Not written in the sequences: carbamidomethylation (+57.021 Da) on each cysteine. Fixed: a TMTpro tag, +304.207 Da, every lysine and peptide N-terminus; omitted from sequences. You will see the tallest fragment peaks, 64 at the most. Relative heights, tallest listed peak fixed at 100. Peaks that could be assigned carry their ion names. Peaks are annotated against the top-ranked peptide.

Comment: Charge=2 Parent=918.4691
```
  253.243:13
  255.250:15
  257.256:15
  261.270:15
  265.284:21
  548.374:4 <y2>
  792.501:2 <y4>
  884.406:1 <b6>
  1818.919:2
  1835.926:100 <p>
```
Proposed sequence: SGTSSCCPFPK
Certainty: very likely, 85%
Mods: only the fixed ones
Elemental formula: C66[13C]14H128N16[15N]4O24S2
Calculated monoisotopic mass: 1834.9203 Da
Precursor error: +1.8 ppm
Explained intensity: 57%
Protein match: Progranulin (Grn, A0A8C2QF35)
Location: 91-101
Taxon: Cricetulus griseus
Observed mass: 1834.924 Da
Residues whose order the peaks leave open: S1-C6, P8-F9, P10-K11

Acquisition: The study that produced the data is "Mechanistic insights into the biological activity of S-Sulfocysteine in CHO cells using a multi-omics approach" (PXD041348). The origin of the sample is Cricetulus griseus. Digested with trypsin. The data come from timsTOF Pro.